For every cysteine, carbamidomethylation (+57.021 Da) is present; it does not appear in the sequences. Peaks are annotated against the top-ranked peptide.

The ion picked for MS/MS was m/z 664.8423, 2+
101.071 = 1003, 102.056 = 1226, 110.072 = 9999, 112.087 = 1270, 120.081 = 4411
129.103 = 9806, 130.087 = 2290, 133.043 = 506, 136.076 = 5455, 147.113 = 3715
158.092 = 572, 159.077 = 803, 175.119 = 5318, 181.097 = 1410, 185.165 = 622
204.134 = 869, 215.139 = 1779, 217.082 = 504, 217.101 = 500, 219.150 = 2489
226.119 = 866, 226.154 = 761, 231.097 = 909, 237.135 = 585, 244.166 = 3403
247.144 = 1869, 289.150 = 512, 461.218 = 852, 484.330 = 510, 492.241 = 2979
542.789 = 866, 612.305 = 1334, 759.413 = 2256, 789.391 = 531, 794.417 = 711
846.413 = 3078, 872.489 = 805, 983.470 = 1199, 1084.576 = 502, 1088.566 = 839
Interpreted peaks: 147.113: y1; 244.166: y2; 461.218: y4; 789.391: y8; 846.413: y9; 983.470: y10; 492.241: y10++; 247.144: b2; 129.103: y1-H2O; 130.087: y1-NH3; 226.154: y2-H2O; 219.150: a2; 159.077: int AS; 237.135: int VH; 110.072: imm. H; 120.081: imm. F; 133.043: imm. C(cam)
Sequences that fit:
1. VFVHGGASIGCPK 99%
PTMs: only the fixed ones
Molecular formula: C59H93N17O16S
Theoretical neutral mass: 1327.6707 Da
Matched intensity: 62%
Bond coverage: 7 of 12
Residues the ladder does not order: V1-F2, G6-I9, G10-C11

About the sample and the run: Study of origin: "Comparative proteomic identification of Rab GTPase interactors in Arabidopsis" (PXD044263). The sample was taken from Arabidopsis thaliana. Sample details: strain: Col-0; material: roots; treatment: naphthyl acetic acid; dose: 5 µM; time: 3 days after treatment (17 days growth); medium: 0.3x Murashige and Skoog, 1% sucrose, liquid; extract: anti-GFP co-immunoprecipitation of crosslinked microsomes. The digestion used trypsin. The mass spectrometer used for acquisition was Q Exactive.